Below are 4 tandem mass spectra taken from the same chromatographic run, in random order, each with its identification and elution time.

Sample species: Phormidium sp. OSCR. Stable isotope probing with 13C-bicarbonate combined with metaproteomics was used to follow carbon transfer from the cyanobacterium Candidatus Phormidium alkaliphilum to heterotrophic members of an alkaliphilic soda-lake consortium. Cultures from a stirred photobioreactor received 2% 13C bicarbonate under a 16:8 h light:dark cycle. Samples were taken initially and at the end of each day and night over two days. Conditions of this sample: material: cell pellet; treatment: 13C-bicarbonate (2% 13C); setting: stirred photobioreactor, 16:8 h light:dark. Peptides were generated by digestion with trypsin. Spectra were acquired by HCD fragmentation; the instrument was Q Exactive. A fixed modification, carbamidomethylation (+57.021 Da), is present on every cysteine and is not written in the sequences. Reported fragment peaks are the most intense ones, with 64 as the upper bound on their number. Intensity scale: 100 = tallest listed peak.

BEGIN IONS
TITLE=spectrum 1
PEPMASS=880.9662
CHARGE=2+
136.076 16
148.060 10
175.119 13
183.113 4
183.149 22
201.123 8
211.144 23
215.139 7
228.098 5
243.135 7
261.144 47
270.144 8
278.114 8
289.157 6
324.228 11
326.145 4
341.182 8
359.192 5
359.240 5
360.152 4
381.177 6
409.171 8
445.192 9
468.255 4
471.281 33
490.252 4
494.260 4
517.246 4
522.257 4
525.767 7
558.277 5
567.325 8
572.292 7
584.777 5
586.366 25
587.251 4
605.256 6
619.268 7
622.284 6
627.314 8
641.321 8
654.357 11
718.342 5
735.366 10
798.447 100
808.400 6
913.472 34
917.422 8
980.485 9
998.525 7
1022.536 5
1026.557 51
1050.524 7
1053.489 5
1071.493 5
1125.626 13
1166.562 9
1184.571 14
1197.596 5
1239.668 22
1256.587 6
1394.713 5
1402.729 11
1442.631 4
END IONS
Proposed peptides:
1. ISSAYNVLDPDAGVALR (confidence 99%)
Annotation:
y8	798.447
y10	1026.557
y9	913.472
y6	586.366
y12	1239.668
imm. Y	136.076
y11	1125.626
y1	175.119
y13	1402.729
b7	735.366
internal YN	278.114
b3-H2O	270.144
b4-H2O	341.182
b2	201.123
internal SSAY	409.171
b6-NH3	619.268
y3	359.240
b7-NH3	718.342
b4	359.192
b5	522.257
a5	494.260
b2-H2O	183.113
Recorded at 155.2 min

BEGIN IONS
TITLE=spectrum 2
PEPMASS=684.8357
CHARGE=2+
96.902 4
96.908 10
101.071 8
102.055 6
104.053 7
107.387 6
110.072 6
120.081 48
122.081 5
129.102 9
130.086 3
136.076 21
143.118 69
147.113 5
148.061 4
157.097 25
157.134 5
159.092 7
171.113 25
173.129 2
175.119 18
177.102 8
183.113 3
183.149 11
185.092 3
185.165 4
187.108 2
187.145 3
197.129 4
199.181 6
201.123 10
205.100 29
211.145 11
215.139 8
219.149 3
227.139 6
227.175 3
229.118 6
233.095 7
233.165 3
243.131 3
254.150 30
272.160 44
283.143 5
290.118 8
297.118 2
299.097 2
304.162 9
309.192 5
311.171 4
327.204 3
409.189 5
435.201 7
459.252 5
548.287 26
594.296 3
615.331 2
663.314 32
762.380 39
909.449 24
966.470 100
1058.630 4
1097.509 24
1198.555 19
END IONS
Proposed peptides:
1. GITMGFVDLMRE (confidence 99%)
Annotation:
y8	966.470
a2	143.118
imm. F	120.081
b3	272.160
y6	762.380
y5	663.314
b3-H2O	254.150
internal TM-CO	205.100
y4	548.287
b2	171.113
y9	1097.509
y7	909.449
y10	1198.555
internal DL-CO	201.123
y2	304.162
internal TMG	290.118
internal IT	215.139
y3	435.201
imm. M	104.053
internal TM	233.095
imm. E	102.055
internal DL	229.118
internal IT-H2O	197.129
y1	148.061
internal IT-CO	187.145
Recorded at 183.8 min

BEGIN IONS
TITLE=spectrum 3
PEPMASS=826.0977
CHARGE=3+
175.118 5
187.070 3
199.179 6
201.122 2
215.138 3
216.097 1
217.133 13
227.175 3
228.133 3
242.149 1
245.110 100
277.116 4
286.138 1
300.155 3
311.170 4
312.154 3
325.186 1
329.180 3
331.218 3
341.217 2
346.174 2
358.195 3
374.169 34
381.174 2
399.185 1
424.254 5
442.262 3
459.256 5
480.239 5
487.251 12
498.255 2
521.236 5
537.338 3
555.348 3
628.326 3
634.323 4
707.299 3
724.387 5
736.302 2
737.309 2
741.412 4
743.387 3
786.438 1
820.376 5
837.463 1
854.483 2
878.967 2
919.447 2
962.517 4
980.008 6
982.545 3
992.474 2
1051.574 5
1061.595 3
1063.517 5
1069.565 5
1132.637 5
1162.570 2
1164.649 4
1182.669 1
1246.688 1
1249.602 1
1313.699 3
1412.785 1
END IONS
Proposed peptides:
1. ILNTLGELQSLMVGEFPFEIPE (confidence 99%)
Annotation:
y2	245.110
internal EFP	374.169
internal PFEI	487.251
a2	199.179
b7-NH3	724.387
b10-H2O	1051.574
internal EFPF	521.236
b4-H2O	424.254
b7	741.412
internal EF	277.116
internal LNT-H2O	311.170
b11-H2O	1164.649
internal TL	215.138
b9	982.545
internal LGE	300.155
internal LNT	329.180
b4	442.262
b2	227.175
y3	358.195
b5	555.348
internal GE	187.070
b12	1313.699
b5-H2O	537.338
internal LN	228.133
b3	341.217
internal SL	201.122
b8	854.483
b11	1182.669
internal NT	216.097
internal VGE	286.138
internal LQ	242.149
b13	1412.785
b8-NH3	837.463
Recorded at 252.5 min

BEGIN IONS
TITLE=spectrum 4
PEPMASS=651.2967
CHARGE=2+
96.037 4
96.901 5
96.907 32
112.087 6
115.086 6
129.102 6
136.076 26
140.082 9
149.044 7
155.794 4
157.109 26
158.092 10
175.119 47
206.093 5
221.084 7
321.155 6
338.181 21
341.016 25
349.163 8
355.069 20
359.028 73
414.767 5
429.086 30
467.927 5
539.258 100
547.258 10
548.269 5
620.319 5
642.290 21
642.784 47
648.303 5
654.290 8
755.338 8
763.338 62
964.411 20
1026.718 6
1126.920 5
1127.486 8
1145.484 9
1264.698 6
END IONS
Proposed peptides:
1. RNFETN(+0.98)SNYR (confidence 99%)
Annotation:
y4	539.258
b6	763.338
y1	175.119
precursor-NH3 2+	642.784
y1-H2O	157.109
imm. Y	136.076
precursor-H2O 2+	642.290
y2	338.181
b8	964.411
b4	547.258
y1-NH3	158.092
y9	1145.484
y6	755.338
b9	1127.486
y5	654.290
y2-NH3	321.155
imm. R-NH3	112.087
b5	648.303
a5	620.319
Recorded at 47.1 min